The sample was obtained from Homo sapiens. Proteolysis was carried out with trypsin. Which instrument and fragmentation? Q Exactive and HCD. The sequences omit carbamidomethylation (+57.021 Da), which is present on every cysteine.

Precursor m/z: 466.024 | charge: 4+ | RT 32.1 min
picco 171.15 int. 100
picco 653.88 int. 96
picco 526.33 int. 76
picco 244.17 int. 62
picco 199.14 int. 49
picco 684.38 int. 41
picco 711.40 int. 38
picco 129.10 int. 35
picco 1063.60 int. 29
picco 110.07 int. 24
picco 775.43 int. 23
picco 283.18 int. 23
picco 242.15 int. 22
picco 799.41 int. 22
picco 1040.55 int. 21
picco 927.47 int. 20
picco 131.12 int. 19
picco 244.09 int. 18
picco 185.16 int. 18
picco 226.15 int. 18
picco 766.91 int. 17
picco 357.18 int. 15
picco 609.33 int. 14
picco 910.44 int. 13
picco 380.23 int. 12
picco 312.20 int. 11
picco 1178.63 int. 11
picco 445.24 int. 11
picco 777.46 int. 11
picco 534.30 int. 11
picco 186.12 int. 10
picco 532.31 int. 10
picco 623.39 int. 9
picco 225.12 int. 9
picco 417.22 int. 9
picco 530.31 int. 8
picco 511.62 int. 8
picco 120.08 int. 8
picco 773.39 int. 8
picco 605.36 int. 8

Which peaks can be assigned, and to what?
y2 (244.17), y5 (526.33), y6 (623.39), y6^2 (312.20), y8 (777.46), y11^2 (605.36), y12^2 (653.88), y13^2 (711.40), y14^2 (775.43), b2 (199.14), y1-H2O (129.10), y2-H2O (226.15), y14-NH3^2 (766.91), a2 (171.15), int. GK (186.12), int. IQ (242.15), int. QD (244.09), int. PGK (283.18), int. IQD (357.18), int. PPGK (380.23), int. PYR (417.22), int. PYRL (530.31), int. PGPPGK (534.30), int. PYRLPG (684.38)

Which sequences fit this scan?
VVIQDPYRLPGPPGKPK
Probability correct: 0.99
Competing matches: none